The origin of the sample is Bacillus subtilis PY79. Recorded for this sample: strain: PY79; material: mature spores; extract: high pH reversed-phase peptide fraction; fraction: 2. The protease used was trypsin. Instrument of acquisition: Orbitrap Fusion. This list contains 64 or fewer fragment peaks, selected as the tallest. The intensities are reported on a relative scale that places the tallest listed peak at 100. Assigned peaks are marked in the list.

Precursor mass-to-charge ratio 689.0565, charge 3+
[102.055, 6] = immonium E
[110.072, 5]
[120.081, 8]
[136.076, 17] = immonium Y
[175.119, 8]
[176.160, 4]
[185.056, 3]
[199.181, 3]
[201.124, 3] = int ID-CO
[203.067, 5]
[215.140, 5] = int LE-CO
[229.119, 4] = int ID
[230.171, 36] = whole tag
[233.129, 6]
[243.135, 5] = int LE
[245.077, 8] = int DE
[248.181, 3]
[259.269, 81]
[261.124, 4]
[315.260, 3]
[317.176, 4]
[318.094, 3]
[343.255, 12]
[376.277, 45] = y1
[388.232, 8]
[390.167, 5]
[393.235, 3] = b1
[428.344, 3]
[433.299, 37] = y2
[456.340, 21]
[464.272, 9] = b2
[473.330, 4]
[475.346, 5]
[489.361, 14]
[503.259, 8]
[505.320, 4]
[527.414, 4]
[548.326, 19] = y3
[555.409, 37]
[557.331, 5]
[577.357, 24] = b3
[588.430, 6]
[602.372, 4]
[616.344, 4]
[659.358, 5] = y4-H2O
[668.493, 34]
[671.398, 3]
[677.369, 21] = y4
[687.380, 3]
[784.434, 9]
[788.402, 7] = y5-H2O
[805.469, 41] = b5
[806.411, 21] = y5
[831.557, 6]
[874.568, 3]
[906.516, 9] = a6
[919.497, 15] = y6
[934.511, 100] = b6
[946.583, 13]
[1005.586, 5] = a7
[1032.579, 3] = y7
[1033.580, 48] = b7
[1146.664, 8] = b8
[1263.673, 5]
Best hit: [TMT6plex]-YALIDEVILEEDGK[TMT6plex]
Est. probability: 99%
PTMs: a TMT 6/10/11-plex tag on the N-terminus and a TMT 6/10/11-plex tag on K14; Monoisotopic mass: 2064.1396 Da; Error: +3.9 ppm; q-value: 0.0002; Observed mass: 2064.148 Da; Order not shown by the fragments: I4-D5